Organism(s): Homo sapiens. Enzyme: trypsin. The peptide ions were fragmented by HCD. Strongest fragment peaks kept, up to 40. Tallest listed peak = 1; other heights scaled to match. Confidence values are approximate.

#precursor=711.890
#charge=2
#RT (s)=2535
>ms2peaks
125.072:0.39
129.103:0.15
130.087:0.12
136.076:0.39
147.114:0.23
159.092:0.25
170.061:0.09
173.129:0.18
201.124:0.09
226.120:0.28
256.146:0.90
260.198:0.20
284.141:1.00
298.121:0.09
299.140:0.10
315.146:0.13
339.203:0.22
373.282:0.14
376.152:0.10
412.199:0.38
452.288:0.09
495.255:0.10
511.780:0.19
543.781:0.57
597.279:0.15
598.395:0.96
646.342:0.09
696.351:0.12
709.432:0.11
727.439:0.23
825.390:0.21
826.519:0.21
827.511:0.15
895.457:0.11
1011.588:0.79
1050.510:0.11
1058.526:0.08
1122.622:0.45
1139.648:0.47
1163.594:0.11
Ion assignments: {"y1": 147.11, "y2": 260.20, "y3": 373.28, "y5": 598.40, "y6": 727.44, "y9": 1011.59, "y10": 1139.65, "b2": 284.14, "b3": 412.20, "b5": 597.28, "b6": 696.35, "b7": 825.39, "b9": 1050.51, "b10": 1163.59, "y1-18": 129.10, "y1-17": 130.09, "y6-18": 709.43, "y10-17": 1122.62, "a2": 256.15, "internal-PQ": 226.12, "internal-WQ": 315.15, "internal-PQL": 339.20, "internal-PQLL": 452.29, "immonium W": 159.09}
Possible identities: {"PWQGQVEPQLLK": "fairly high"}
Measured neutral mass: 1421.765 Da
Stretches of unproven order: P1-W2, G4-Q5, P8-Q9